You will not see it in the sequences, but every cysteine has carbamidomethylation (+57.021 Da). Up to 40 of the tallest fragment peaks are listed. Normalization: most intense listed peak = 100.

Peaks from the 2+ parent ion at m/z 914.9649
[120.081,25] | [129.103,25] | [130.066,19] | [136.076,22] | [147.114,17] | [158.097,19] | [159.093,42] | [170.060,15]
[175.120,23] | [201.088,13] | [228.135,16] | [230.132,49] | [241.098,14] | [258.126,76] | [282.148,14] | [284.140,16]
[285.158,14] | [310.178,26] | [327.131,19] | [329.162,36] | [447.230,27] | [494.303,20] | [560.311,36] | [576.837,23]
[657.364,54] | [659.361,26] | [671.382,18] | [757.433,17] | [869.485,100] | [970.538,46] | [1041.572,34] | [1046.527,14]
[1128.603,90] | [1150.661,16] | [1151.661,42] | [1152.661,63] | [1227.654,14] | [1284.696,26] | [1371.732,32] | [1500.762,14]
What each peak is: y1 +K (147.114), y2 +Y (310.178), y5 +TFI (671.382), y7 +PT (869.485), y8 +T (970.538), y9 +A (1041.572), y10 +S (1128.603), y12 +GV (1284.696), y13 +S (1371.732), y14 +E (1500.762), b2 +WA (258.126), b3 +A (329.162), y1-H2O (129.103), a2 (230.132), internal AE (201.088), internal PTTF (447.230), internal PTTFI (560.311), Imm-F (120.081), Imm-Y (136.076), Imm-W (159.093)
Best match: WAAESGVSATPTTFIYK
P(correct): 0.99
Other possibilities: none in contention
Modified residues: none | Molecular formula: C85H125N19O26 | Intensity explained: 62% | Backbone bonds with an ion: 11 of 16 | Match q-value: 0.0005

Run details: Peptides were produced with trypsin as the protease. Measured on Orbitrap Fusion Lumos (HCD).